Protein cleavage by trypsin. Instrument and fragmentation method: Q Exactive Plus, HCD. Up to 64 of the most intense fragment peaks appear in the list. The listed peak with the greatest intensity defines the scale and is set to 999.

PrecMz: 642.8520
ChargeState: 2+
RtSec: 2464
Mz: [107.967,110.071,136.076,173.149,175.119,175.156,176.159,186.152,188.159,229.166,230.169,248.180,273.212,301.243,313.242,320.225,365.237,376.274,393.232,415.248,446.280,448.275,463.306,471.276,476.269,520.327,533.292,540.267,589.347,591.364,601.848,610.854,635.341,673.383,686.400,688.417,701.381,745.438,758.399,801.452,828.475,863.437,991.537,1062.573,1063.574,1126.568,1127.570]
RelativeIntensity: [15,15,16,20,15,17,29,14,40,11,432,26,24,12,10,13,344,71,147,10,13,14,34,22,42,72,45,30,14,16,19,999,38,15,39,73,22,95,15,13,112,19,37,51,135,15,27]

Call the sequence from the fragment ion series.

The neutral mass of the precursor (m/z 642.8520, 2+) is 1283.689 Da.

y-ion series, C-terminus onward, starting at 19.018 (water plus a proton):
y1 376.274: +357.256 = K(+229.16)
y2 463.306: +87.032 = S
y3 520.327: +57.021 = G
y4 591.364: +71.037 = A
y5 688.417: +97.053 = P
y6 745.438: +57.021 = G
MH+ minus the last y ion: 539.26 = a gap consistent with M(+15.99) + Y, after taking off the terminal +229.16

b ions in order from the N-terminus, measured from a proton (1.007):
b1 393.232: +392.225 = Y with the terminal +229.16
b2 540.267: +147.035 = M(+15.99)

The matched peptide is (tmt)-YM(ox)GPAGSK(tmt), calculated mass 1283.695 Da.

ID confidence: 99%
Assigned peaks: 136.076 immonium Y, 230.169 cleaved tag, 365.237 a1, 376.274 y1, 393.232 b1, 446.280 y2-NH3, 463.306 y2, 476.269 b2-CH4SO, 520.327 y3, 533.292 b3-CH4SO, 540.267 b2, 591.364 y4, 610.854 precursor-CH4SO++, 688.417 y5, 701.381 b5-CH4SO, 745.438 y6, 758.399 b6-CH4SO, 828.475 y7-CH4SO